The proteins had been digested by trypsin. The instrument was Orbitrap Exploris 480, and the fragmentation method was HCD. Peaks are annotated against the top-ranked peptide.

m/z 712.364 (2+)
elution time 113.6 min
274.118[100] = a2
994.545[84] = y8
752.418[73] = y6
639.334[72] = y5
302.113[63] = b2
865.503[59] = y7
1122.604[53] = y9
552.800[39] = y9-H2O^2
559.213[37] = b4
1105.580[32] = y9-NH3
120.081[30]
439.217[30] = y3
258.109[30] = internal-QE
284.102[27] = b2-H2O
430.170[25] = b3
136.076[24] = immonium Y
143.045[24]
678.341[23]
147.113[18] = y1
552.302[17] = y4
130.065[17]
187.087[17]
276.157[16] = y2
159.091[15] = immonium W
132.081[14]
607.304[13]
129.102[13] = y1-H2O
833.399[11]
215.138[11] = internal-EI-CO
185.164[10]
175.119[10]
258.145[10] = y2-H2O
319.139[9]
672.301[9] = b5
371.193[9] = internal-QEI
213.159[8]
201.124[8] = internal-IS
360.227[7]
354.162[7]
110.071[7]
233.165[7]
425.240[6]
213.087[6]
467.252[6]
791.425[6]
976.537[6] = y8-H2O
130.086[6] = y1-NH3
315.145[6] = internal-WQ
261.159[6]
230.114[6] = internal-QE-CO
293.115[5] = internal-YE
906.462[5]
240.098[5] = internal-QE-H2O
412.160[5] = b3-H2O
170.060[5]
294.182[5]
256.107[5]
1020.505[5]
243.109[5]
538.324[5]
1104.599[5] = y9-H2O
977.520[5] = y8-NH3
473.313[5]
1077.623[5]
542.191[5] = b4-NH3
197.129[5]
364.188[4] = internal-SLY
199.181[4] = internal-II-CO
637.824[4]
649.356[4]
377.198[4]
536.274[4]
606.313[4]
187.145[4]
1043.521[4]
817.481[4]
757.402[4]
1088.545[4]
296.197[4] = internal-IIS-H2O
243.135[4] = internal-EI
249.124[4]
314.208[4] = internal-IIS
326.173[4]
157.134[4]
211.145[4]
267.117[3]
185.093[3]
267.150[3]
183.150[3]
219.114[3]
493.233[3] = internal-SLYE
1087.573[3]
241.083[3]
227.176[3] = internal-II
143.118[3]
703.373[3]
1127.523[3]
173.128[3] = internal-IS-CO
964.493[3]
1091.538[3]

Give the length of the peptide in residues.
It has 11 residues.

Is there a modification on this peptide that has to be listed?
The answer is no.

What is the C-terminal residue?
K (lysine).

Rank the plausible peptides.
DWQEIISLYEK
Match confidence: confident, 99%

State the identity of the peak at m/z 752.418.
Ion: y6. m/z: 752.418. Corresponds to the last 6 residues (ISLYEK), charge 1+.

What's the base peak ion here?
m/z 274.118 represents a2, namely the first 2 residues (DW), charge 1+, minus CO.